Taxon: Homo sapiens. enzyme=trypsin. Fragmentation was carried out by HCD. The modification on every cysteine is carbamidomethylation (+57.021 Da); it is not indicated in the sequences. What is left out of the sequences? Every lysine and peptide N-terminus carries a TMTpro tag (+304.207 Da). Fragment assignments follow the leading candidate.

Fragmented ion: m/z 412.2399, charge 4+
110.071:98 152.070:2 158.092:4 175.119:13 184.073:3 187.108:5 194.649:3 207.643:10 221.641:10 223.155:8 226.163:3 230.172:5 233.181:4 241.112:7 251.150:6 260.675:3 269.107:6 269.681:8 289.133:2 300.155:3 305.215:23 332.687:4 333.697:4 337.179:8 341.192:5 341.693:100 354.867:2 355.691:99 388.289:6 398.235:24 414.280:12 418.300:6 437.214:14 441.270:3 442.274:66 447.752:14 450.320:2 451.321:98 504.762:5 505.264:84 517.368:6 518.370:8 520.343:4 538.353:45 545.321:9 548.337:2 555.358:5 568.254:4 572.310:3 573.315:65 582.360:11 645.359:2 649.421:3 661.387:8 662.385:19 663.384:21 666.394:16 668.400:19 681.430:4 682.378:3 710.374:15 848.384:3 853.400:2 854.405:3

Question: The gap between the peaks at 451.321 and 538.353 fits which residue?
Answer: Here the gap is 87.032, a match for serine (S) with its residue mass of 87.032.

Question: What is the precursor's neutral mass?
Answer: It is 1644.930 Da, since (m/z − 1.00728) × 4 gives that value.

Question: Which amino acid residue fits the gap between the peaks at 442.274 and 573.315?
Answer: A gap of 131.041 fits methionine (M), residue mass 131.040.

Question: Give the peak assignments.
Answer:
mz,ion
110.071,imm H
187.108,internal VS
221.641,b1++
223.155,internal HI-CO
226.163,y1++
241.112,internal MH-CO
251.150,internal HI
260.675,y2-H2O++
269.107,internal MH
269.681,y2++
300.155,internal IAD
305.215,cleaved tag
337.179,b6+++
355.691,b3++
414.280,a1+
437.214,internal HIAD
442.274,b1+
447.752,b5++
451.321,y1+
505.264,b6++
520.343,y2-H2O+
538.353,y2+
545.321,a2+
573.315,b2+
682.378,a3+
710.374,b3+

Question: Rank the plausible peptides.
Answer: {"HMHIADVSK": "very strong"}